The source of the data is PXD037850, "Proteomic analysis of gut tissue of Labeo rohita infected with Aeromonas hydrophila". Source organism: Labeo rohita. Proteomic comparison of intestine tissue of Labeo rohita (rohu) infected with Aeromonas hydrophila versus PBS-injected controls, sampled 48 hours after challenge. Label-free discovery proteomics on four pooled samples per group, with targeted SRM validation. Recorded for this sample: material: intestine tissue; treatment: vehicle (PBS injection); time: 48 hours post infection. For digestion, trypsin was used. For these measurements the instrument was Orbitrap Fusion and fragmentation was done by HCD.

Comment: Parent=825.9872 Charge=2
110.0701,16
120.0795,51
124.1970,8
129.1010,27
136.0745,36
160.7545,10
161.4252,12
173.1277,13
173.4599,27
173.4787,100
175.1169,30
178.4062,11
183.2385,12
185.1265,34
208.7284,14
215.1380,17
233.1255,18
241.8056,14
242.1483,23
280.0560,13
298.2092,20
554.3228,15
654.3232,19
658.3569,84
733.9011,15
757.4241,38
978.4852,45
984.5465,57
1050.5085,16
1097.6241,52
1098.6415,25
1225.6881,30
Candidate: ALLQQINLVGGQQIR (prob. 99%)
Modified residues: none | Chemical formula: C72H127N23O21 | Calculated monoisotopic mass: 1649.9577 Da | Precursor mass error: +1.3 ppm | Backbone bonds with an ion: 8 of 14 | Protein: Metalloendopeptidase (H4Q32_000494, A0ABQ8LIJ5) | Residues the ladder does not order: A1-L2, N7-L8, G10-I14
Matched peaks:
mz,ion
175.1169,y1
658.3569,y6
757.4241,y7
984.5465,y9
1097.6241,y10
1225.6881,y11
185.1265,b2
298.2092,b3
554.3228,b5